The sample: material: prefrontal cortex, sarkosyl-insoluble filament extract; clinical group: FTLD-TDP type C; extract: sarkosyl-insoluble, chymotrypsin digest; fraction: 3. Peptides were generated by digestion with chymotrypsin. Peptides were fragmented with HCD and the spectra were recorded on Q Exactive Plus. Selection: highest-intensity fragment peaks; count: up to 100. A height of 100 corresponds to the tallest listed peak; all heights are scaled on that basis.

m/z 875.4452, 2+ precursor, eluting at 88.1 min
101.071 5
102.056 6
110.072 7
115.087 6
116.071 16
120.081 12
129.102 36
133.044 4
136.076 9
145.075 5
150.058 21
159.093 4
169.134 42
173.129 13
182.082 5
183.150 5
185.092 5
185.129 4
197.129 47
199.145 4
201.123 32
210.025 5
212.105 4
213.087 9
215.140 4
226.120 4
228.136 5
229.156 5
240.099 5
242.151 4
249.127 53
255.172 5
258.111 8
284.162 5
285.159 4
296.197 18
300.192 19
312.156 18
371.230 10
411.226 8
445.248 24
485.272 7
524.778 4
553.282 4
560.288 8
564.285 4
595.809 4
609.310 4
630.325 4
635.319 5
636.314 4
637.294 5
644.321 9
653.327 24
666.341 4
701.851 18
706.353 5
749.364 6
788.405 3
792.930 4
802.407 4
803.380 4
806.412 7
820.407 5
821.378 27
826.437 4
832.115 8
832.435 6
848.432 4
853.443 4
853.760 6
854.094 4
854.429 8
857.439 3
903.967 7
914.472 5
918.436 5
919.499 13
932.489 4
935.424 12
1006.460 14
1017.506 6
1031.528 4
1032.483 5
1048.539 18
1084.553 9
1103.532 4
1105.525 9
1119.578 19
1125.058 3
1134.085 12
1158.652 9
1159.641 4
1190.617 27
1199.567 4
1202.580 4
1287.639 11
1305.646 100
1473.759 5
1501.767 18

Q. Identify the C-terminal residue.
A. Methionine, i.e. M.

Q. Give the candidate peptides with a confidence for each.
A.
* SLVANPSHLEAADPVVM (secure)

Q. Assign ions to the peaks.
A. immonium E at 102.06, immonium H at 110.07, y1 at 150.06, internal PV-CO at 169.13, a2 at 173.13, internal PS at 185.09, internal PV at 197.13, internal VV at 199.15, b2 at 201.12, internal NP at 212.11, internal DP at 213.09, y2 at 249.13, internal AAD at 258.11, internal PVV at 296.20, b3 at 300.19, internal DPV at 312.16, b4 at 371.23, internal DPVV at 411.23, y4 at 445.25, b5 at 485.27, b10 2+ at 524.78, b11 2+ at 560.29, b12 2+ at 595.81, internal PSHLEA at 635.32, b13-H2O 2+ at 644.32, b13 2+ at 653.33, b14 2+ at 701.85, b8-H2O at 788.41, b8 at 806.41, b9 at 919.50, b10 at 1048.54, b11 at 1119.58, b12 at 1190.62, b13-H2O at 1287.64, b13 at 1305.65, b15 at 1501.77

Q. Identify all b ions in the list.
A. b2, b3, b4, b5, b8, b9, b10, b11, b12, b13, b14 and b15.

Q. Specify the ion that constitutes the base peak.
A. m/z 1305.646: b13, the first 13 residues (SLVANPSHLEAAD), charge 1+.

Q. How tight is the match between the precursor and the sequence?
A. The error is -0.5 ppm, given a calculated m/z of 875.4456.

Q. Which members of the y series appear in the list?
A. y1, y2 and y4.